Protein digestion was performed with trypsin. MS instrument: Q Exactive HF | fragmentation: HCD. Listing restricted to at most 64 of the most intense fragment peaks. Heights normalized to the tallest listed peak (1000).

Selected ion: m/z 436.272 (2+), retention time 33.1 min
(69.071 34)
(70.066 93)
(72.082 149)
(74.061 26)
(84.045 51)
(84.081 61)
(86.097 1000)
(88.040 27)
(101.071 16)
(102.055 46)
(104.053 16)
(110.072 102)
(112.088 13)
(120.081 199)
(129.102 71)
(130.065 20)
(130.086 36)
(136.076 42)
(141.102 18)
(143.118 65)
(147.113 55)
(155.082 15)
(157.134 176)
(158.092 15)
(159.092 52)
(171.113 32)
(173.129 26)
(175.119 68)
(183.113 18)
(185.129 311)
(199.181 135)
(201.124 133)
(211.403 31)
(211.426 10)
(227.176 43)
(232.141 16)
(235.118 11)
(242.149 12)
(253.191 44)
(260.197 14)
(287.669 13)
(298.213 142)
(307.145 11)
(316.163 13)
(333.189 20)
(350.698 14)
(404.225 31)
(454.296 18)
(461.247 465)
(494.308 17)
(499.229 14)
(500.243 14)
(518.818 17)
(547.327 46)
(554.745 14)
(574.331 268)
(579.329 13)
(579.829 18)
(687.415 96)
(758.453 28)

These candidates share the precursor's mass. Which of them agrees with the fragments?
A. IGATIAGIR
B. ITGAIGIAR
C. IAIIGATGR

C

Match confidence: 0.99
Annotation: 175.119: y1, 232.141: y2, 333.189: y3, 404.225: y4, 461.247: y5, 574.331: y6, 287.669: y6(2+), 687.415: y7, 758.453: y8, 185.129: b2, 298.213: b3, 158.092: y1-17, 316.163: y3-17, 157.134: a2, 143.118: internal-IG-28, 171.113: internal-IG, 199.181: internal-II-28, 227.176: internal-II, 242.149: internal-IGA, 74.061: Imm-T, 86.097: Imm-L/I, 112.088: Imm-R-17